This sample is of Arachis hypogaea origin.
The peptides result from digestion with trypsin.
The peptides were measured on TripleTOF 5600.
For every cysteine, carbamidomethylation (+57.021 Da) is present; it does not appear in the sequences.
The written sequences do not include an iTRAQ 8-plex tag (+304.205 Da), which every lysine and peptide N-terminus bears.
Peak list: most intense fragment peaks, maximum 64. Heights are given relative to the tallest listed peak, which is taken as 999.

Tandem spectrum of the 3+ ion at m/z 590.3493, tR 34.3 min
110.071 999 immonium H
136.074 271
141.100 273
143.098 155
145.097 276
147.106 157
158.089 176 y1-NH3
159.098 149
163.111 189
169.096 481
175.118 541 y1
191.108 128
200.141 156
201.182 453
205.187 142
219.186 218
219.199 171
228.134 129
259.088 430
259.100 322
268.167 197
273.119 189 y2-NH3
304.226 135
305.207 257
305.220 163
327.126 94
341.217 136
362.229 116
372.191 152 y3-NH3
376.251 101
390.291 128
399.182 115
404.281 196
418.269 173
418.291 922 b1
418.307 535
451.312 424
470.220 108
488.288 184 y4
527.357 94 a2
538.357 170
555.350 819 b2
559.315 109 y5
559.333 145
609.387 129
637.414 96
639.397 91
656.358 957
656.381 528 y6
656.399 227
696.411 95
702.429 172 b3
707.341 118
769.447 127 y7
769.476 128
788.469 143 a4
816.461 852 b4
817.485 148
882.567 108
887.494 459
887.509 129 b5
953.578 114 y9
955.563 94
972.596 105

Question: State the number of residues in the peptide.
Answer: Number of residues: 13.

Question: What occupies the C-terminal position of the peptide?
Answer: Arginine (R).

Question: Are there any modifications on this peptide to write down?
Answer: No.

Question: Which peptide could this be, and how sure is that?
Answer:
* LHFNALLPAVVDR [0.99]

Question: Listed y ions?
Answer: y1, y4, y5, y6, y7 and y9.

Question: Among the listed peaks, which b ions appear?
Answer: b1, b2, b3, b4 and b5.

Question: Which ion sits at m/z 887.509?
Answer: For m/z 887.509, the assignment is b5: the first 5 residues (LHFNA), charge 1+.